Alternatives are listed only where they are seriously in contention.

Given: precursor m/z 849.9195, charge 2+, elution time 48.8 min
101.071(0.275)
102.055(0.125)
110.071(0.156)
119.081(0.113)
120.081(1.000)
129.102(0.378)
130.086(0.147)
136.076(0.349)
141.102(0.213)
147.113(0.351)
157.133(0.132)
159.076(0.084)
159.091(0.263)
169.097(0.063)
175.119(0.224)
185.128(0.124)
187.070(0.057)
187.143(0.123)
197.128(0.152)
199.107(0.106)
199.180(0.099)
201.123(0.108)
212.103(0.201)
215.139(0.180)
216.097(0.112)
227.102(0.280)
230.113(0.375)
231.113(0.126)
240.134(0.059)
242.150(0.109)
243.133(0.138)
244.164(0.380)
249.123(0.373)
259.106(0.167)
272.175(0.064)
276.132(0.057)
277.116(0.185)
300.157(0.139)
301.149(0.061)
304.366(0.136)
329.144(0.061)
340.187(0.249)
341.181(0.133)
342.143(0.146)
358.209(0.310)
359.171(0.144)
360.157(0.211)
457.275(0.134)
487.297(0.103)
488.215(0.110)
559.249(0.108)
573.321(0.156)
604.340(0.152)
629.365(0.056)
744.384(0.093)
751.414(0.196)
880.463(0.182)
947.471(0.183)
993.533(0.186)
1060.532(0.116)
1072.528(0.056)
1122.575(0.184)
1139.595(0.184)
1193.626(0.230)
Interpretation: EFTQAEIEFFVNPK
Assignment confidence: 0.99
Other contenders: n/a
Elemental formula: C80H115N17O24 | Intensity explained: 57% | Source protein: glycine--tRNA ligase (PCOR1329_LOCUS71304, A0ABN9WWQ2) | Measured neutral mass: 1697.824 Da | Order not shown by the fragments: E1-F2, T3-Q4
Peak identities:
y1: 147.113
y2: 244.164
y3: 358.209
y4: 457.275
y5: 604.340
y6: 751.414
y7: 880.463
y8: 993.533
y9: 1122.575
y10: 1193.626
b2: 277.116
y1-H2O: 129.102
y1-NH3: 130.086
y3-NH3: 341.181
b2-H2O: 259.106
b3-H2O: 360.157
b4-H2O: 488.215
b5-H2O: 559.249
a1: 102.055
a2: 249.123
internal NP: 212.103
internal EI-CO: 215.139
internal TQ: 230.113
internal EI: 243.133
internal TQA: 301.149
internal QAE: 329.144
Q immonium: 101.071
F immonium: 120.081

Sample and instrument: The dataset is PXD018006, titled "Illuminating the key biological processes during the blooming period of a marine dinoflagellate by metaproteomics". This sample is of Prorocentrum donghaiense origin. Recorded for this sample: material: cells (field phytoplankton); setting: coastal sea, dinoflagellate bloom area; extract: tryptic peptides, high-pH reversed-phase fraction. Digestion: trypsin. The mass spectrometer used was Q Exactive HF, with HCD as the fragmentation method.